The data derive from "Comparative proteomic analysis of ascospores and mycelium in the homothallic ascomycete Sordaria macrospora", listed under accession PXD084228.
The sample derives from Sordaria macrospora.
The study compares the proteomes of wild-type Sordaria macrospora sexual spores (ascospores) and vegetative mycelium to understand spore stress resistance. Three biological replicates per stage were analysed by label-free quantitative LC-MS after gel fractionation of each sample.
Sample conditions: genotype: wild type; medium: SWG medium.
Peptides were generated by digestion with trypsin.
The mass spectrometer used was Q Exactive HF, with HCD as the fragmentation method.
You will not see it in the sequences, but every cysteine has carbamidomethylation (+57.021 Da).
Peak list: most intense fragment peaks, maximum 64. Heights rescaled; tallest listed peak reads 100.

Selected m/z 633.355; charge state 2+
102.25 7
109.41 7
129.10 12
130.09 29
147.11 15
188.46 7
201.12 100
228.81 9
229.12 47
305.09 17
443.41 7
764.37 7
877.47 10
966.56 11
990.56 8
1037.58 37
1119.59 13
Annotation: 147.11 = y1, 966.56 = y8, 1037.58 = y9, 229.12 = b2, 764.37 = b7, 877.47 = b8, 990.56 = b9, 1119.59 = b10, 129.10 = y1-H2O, 130.09 = y1-NH3, 201.12 = a2
Assignment: DLASLLEILEK with a sodium ion in place of a proton (+21.982 Da); the site is not settled, probability 0.90
Protein: Eukaryotic translation initiation factor 3 subunit C (NIP1, A0A8S8ZJD4)
Neutral mass: 1264.695 Da